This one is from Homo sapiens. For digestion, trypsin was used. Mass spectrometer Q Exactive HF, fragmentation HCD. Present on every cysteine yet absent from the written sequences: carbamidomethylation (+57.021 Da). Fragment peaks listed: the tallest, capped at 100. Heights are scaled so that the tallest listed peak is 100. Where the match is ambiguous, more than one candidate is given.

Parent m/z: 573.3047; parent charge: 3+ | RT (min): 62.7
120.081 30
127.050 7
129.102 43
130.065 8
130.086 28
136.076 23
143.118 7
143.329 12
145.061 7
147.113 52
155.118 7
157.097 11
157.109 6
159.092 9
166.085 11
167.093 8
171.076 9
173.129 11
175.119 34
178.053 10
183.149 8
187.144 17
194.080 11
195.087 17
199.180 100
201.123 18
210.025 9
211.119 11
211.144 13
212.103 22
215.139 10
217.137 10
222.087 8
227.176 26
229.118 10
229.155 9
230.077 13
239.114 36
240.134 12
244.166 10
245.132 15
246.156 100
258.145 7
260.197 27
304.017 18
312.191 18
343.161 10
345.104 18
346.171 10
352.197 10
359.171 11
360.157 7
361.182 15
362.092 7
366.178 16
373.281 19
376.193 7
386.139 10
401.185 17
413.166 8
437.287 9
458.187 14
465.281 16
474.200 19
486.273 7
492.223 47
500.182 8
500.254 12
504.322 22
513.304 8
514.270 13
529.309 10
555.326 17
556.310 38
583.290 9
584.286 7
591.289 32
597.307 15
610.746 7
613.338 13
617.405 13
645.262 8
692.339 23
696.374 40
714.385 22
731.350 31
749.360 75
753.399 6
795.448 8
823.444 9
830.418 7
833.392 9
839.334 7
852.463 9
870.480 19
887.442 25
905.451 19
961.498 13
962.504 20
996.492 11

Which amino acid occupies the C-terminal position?
Arginine, symbol R.

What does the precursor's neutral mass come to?
1716.892 Da, the result of (m/z minus 1.00728) times 3.

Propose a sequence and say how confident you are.
- VPTMALTVGVGTVMDAR	0.99

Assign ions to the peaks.
| m/z | ion |
|---|---|
| 175.119 | y1 |
| 246.156 | y2 |
| 361.182 | y3 |
| 492.223 | y4 |
| 591.289 | y5 |
| 692.339 | y6 |
| 749.360 | y7 |
| 905.451 | y9 |
| 500.254 | b5 |
| 613.338 | b6 |
| 714.385 | b7 |
| 870.480 | b9 |
| 157.109 | y1-H2O |
| 731.350 | y7-H2O |
| 366.178 | y7-H2O++ |
| 830.418 | y8-H2O |
| 887.442 | y9-H2O |
| 696.374 | b7-H2O |
| 795.448 | b8-H2O |
| 852.463 | b9-H2O |
| 240.134 | internal-TVG-H2O |
| 258.145 | internal-TVG |
| 401.185 | internal-PTMA |
| 514.270 | internal-PTMAL |

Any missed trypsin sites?
The peptide contains none.